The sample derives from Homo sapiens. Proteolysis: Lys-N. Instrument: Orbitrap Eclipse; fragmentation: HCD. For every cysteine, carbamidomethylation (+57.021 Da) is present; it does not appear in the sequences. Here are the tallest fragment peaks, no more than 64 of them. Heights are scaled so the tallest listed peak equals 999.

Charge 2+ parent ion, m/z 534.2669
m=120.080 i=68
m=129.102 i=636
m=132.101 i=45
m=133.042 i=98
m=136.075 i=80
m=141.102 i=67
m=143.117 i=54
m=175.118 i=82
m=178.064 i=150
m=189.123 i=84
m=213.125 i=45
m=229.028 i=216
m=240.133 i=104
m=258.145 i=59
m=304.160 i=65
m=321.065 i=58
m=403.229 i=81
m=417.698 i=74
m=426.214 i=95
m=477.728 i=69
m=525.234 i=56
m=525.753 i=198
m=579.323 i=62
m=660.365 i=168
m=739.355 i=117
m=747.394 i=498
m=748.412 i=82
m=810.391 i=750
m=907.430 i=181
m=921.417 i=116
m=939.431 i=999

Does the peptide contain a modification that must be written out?
No modification to report.

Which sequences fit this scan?
1. KEACRAYGL | 0.99

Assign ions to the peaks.
y8+ 939.43; y7+ 810.39; precursor-NH3++ 525.75; y6+ 739.36; y8-H2O+ 921.42; b2-H2O+ 240.13; imm C(cam) 133.04; y2+ 189.12; imm Y 136.08; y5+ 579.32; b2+ 258.15; y1+ 132.10

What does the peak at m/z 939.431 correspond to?
m/z: 939.431 | Ion: y8+ | Description: the last 8 residues (EACRAYGL), charge 1+

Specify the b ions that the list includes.
b2.

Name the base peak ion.
The peak at m/z 939.431 comes from y8+, that is, the last 8 residues (EACRAYGL), charge 1+.